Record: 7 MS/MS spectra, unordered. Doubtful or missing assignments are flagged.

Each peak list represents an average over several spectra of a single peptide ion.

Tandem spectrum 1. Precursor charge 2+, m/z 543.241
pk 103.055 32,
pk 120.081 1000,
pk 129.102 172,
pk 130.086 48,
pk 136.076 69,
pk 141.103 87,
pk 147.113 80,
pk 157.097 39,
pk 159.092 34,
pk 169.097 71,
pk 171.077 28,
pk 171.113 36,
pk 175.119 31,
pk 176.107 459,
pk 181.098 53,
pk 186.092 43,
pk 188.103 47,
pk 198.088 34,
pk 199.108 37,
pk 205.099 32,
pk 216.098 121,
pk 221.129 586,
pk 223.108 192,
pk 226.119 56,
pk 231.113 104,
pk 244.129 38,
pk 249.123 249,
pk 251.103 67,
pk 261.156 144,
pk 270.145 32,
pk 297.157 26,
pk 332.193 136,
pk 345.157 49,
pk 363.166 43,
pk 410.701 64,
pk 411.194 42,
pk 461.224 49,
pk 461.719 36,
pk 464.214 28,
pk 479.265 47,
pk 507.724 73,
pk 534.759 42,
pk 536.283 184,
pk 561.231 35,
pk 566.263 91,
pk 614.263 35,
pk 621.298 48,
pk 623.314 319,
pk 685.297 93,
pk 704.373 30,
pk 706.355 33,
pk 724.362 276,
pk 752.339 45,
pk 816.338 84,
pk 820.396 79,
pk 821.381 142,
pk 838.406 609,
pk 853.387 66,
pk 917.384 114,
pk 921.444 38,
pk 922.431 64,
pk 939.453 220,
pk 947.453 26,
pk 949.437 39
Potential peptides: {"APTMAEM(ox)YR": "fairly high"}
Peak assignments:
175.119 y(1) +R
614.263 y(4) +EM(ox)Y
685.297 y(5) +A
816.338 y(6) +M
917.384 y(7) +T
507.724 y(8)++ +P
169.097 b(2) +AP
270.145 b(3) +T
621.298 y(5)-CH4SO
752.339 y(6)-CH4SO
853.387 y(7)-CH4SO
141.103 a(2)
136.076 imm Y

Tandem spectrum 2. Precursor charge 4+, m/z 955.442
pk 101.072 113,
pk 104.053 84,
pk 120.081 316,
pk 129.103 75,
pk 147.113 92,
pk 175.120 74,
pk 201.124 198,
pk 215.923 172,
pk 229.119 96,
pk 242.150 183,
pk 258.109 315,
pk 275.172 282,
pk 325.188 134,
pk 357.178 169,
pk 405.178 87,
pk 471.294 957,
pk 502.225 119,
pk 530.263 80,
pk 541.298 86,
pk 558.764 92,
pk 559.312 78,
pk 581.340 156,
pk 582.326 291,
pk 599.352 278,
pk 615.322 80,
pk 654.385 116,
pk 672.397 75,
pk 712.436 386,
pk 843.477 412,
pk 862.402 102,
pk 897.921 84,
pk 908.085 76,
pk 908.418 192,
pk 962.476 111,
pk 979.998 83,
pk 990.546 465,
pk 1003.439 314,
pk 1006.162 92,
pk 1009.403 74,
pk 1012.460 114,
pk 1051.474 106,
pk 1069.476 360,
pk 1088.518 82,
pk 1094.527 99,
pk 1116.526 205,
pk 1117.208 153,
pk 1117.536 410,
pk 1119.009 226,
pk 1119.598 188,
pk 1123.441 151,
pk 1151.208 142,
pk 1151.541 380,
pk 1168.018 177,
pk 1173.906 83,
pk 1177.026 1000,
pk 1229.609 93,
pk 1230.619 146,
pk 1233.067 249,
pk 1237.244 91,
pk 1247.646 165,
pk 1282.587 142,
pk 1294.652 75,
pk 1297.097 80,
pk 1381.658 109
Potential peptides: {"DAFAQGEDIVLSEEN(deam)EFPTQVGDASGSPHLSVGC(cam)VR": "low"}
Peak assignments:
175.120 y(1) +R
962.476 y(19)++
405.178 b(4)
1094.527 y(10)-NH3
1151.541 y(11)-NH3
1229.609 b(12)-NH3
101.072 imm Q
120.081 imm F

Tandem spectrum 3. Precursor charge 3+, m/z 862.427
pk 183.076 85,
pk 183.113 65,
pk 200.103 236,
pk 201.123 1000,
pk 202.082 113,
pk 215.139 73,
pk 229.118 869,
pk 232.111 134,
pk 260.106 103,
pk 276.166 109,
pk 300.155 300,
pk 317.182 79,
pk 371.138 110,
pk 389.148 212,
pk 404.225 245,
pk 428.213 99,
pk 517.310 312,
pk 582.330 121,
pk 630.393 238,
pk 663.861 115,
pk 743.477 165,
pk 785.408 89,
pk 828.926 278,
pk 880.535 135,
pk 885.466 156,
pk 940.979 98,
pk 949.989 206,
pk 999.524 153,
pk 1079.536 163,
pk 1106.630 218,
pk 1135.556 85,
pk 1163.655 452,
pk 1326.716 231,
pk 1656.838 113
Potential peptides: {"DLAQC(cam)VEISN(deam)QYGPEHLIIQTR": "high"}
Peak assignments:
276.166 y(2) +TR
404.225 y(3) +Q
517.310 y(4) +I
630.393 y(5) +I
743.477 y(6) +L
880.535 y(7) +H
1106.630 y(9) +PE
1163.655 y(10) +G
582.330 y(10)++
1326.716 y(11) +Y
663.861 y(11)++
785.408 y(13)++ +N(deam)Q
1656.838 y(14) +S
828.926 y(14)++
885.466 y(15)++ +I
949.989 y(16)++ +E
999.524 y(17)++ +V
1079.536 y(18)++ +C(cam)
229.118 b(2) +DL
300.155 b(3) +A
428.213 b(4) +Q
940.979 y(16)-H2O++
201.123 a(2)
200.103 AQ internal
232.111 C(cam)V-CO internal
260.106 C(cam)V internal
371.138 C(cam)VE-H2O internal
389.148 C(cam)VE internal

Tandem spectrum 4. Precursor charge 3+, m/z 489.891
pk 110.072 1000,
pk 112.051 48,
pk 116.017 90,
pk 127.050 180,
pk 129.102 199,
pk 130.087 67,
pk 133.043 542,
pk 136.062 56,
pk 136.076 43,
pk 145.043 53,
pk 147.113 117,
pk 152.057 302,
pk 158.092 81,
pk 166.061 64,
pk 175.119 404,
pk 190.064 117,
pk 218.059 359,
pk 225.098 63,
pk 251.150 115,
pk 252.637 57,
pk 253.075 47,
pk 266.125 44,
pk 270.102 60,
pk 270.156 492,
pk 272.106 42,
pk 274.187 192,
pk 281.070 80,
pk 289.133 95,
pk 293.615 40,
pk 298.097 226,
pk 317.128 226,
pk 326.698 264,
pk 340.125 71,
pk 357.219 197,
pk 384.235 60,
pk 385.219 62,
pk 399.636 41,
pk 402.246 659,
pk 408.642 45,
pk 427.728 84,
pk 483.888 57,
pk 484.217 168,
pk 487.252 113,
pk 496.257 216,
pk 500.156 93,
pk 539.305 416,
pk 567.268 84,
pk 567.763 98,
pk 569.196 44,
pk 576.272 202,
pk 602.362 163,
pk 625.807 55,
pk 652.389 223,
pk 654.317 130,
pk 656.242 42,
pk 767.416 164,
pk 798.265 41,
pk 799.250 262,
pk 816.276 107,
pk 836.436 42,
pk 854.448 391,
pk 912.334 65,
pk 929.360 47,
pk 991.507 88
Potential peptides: {"C(cam)GVC(cam)HSDLHQVR": "high"}
Peak assignments:
175.119 y(1) +R
274.187 y(2) +V
402.246 y(3) +Q
539.305 y(4) +H
270.156 y(4)++
652.389 y(5) +L
326.698 y(5)++
767.416 y(6) +D
854.448 y(7) +S
427.728 y(7)++
991.507 y(8) +H
496.257 y(8)++
576.272 y(9)++ +C(cam)
625.807 y(10)++ +V
654.317 y(11)++ +G
218.059 b(2) +C(cam)G
317.128 b(3) +V
816.276 b(7)
408.642 b(7)++
929.360 b(8) +L
158.092 y(1)-NH3
384.235 y(3)-H2O
385.219 y(3)-NH3
836.436 y(7)-H2O
487.252 y(8)-H2O++
567.268 y(9)-H2O++
567.763 y(9)-NH3++
798.265 b(7)-H2O
399.636 b(7)-H2O++
133.043 a(1)
190.064 a(2)
289.133 a(3)
483.888 p-H2O+++
484.217 p-NH3+++
225.098 HS internal
251.150 LH internal
266.125 HQ internal
270.102 C(cam)H-CO internal
298.097 C(cam)H internal
340.125 HSD internal
500.156 C(cam)HSD internal
110.072 imm H

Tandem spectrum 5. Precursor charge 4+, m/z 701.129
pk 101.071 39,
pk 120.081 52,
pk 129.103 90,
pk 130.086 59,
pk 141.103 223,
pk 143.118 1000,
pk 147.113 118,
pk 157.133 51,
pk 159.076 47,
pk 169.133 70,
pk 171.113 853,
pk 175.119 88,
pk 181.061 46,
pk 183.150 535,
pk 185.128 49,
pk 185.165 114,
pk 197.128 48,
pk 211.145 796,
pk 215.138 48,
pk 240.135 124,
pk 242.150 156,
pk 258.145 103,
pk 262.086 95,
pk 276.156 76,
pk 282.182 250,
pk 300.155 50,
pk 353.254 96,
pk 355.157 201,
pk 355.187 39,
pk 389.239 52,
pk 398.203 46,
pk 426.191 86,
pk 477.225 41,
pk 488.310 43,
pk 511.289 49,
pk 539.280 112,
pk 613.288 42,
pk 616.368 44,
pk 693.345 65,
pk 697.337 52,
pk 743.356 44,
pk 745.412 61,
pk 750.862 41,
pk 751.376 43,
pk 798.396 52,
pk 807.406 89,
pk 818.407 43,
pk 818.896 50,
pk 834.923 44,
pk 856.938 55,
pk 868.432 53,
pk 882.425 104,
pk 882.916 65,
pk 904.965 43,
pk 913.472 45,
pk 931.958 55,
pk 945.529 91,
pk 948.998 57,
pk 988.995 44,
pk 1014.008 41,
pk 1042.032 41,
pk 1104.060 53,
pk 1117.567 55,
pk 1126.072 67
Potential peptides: {"AVAPLVPAADALVLDSTTLSIEQVIEK, carrying a potassium ion in place of a proton (+37.956 Da) at an undetermined site": "high"}
Peak assignments:
147.113 y(1) +K
276.156 y(2) +E
389.239 y(3) +I
488.310 y(4) +V
616.368 y(5) +Q
745.412 y(6) +E
945.529 y(8) +SI
750.862 y(13)++
807.406 y(14)++ +L
856.938 y(15)++ +V
913.472 y(16)++ +L
948.998 y(17)++ +A
1042.032 y(19)++ +AD
1126.072 y(21)++ +PA
171.113 b(2) +AV
242.150 b(3) +A
129.103 y(1)-H2O
130.086 y(1)-NH3
258.145 y(2)-H2O
798.396 y(14)-H2O++
904.965 y(16)-NH3++
1117.567 y(21)-NH3++
143.118 a(2)
157.133 AL-CO internal
169.133 VP-CO internal
183.150 PL-CO internal
185.128 AL internal
197.128 VP internal
211.145 PL internal
215.138 TL internal
240.135 PAA internal
282.182 APL internal
300.155 DAL internal
355.157 PAAD internal
539.280 PAADAL internal
101.071 imm Q
751.376 y(13)++ isotope

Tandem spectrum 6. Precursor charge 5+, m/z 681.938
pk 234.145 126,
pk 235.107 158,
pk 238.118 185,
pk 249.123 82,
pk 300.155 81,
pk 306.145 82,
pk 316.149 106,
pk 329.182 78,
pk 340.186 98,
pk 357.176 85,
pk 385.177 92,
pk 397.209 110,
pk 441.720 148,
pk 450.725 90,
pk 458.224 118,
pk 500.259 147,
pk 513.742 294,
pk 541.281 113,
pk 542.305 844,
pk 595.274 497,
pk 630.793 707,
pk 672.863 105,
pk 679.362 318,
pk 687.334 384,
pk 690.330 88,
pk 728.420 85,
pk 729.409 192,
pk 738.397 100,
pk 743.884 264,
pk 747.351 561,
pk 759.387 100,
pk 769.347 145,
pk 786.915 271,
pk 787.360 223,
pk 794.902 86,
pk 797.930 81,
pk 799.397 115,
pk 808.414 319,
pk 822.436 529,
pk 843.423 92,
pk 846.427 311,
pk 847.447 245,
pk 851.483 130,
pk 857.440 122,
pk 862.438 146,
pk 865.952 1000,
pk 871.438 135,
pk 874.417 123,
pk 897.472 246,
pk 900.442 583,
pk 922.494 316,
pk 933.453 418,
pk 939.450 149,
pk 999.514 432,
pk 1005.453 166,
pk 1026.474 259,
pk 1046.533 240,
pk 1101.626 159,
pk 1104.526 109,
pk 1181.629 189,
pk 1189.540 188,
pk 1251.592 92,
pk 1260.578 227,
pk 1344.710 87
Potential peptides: {"AVEGTPFEC(cam)LKDAFVGPTLIAYSMEHPGAAAR": "fairly high"}
Peak assignments:
542.305 y(6)
679.362 y(7) +H
340.186 y(7)++
808.414 y(8) +E
939.450 y(9) +M
1026.474 y(10) +S
513.742 y(10)++
1189.540 y(11) +Y
595.274 y(11)++
1260.578 y(12) +A
630.793 y(12)++
687.334 y(13)++ +I
743.884 y(14)++ +L
871.438 y(17)++ +GPT
300.155 b(3) +AVE
357.176 b(4) +G
458.224 b(5) +T
862.438 y(17)-H2O++
329.182 a(4)
385.177 EGTP internal

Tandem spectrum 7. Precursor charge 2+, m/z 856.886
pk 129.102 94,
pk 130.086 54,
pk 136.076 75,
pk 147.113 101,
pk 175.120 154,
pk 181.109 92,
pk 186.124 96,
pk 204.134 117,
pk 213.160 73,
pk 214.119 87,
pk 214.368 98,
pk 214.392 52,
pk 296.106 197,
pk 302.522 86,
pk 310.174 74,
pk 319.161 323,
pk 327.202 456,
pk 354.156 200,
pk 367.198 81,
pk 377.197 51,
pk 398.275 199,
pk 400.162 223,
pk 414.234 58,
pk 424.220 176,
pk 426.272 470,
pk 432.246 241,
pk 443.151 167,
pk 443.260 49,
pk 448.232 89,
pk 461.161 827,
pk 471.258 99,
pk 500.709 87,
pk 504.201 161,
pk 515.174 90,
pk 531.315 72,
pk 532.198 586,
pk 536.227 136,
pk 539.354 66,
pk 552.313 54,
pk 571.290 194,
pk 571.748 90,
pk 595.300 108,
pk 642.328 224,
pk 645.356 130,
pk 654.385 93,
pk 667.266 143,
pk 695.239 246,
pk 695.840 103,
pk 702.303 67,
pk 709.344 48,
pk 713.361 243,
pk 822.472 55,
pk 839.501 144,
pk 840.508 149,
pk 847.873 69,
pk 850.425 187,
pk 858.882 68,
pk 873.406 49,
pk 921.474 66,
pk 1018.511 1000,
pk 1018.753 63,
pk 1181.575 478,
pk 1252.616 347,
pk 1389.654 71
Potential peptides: {"C(cam)YHAYPAHAAFGGYK": "high"}
Peak assignments:
147.113 y(1) +K
310.174 y(2) +Y
367.198 y(3) +G
424.220 y(4) +G
571.290 y(5) +F
642.328 y(6) +A
713.361 y(7) +A
850.425 y(8) +H
1018.511 y(10) +PA
1181.575 y(11) +Y
1252.616 y(12) +A
1389.654 y(13) +H
461.161 b(3) +C(cam)YH
532.198 b(4) +A
500.709 b(8)++
536.227 b(9)++ +A
571.748 b(10)++ +A
702.303 b(13)++ +FGG
129.102 y(1)-H2O
130.086 y(1)-NH3
443.151 b(3)-H2O
296.106 a(2)
504.201 a(4)
847.873 p-H2O++
377.197 PAHA internal
448.232 PAHAA internal
595.300 PAHAAF internal
136.076 imm Y

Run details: This one is from Escherichia coli. The fragmentation method was HCD.